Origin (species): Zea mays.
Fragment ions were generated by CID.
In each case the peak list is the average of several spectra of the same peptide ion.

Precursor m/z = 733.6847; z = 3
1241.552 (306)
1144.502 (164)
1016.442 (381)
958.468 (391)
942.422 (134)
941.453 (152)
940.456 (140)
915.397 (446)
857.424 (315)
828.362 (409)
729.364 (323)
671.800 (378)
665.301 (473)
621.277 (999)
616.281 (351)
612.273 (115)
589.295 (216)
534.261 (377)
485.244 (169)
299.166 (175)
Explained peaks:
m/z 534.261: y5
m/z 665.301: y6
m/z 828.362: y7
m/z 915.397: y8
m/z 1016.442: y9
m/z 1144.502: y11
m/z 1241.552: y12
m/z 621.277: y12++
m/z 671.800: y13++
m/z 299.166: b3
m/z 485.244: b4
m/z 616.281: b5
m/z 729.364: b6
m/z 857.424: b7
m/z 958.468: b8
m/z 612.273: y12-H2O++
m/z 942.422: y17-NH3++
m/z 940.456: b8-H2O
m/z 941.453: b8-H2O M+1
ID: VAQWMLQTPGATSYMGC[+57.0215]IGK
Confidence: high
Mods: carbamidomethylation on C17
Molecular formula: C96H151N25O28S3
Monoisotopic mass: 2198.0323 Da
Explained intensity: 97%
Bonds covered: 12 of 19
Residues the ladder does not order: V1-Q3, G10-A11, G16-K20